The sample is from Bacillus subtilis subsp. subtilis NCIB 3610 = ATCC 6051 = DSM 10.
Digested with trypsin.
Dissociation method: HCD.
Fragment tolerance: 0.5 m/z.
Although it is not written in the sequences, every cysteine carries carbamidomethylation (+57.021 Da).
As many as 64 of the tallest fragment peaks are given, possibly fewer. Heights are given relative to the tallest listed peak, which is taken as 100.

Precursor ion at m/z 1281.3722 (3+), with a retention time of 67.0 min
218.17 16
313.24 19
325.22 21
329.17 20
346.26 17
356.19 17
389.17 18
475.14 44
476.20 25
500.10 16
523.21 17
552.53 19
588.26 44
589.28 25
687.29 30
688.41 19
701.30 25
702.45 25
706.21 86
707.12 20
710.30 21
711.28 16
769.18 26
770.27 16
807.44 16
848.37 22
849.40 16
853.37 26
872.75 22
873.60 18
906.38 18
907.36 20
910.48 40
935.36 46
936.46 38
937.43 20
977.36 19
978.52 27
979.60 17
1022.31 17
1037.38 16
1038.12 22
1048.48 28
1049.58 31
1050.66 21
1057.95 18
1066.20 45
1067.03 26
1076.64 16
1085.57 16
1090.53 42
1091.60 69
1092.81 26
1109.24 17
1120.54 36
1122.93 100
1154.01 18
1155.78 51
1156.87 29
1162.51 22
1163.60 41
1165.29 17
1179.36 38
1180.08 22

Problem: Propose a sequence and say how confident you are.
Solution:
1. KLEELGVHAIMPGASPIGSGQGILNPLNLSFIIEQAK (confidence 99%)

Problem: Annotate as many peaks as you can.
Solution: 935.36 is y8; 475.14 is y4; 588.26 is y5; 1090.53 is b10; 1048.48 is y9; 701.30 is y6; 1162.51 is y10; 848.37 is y7; 977.36 is b9; 906.38 is b8; 500.10 is b4; 218.17 is y2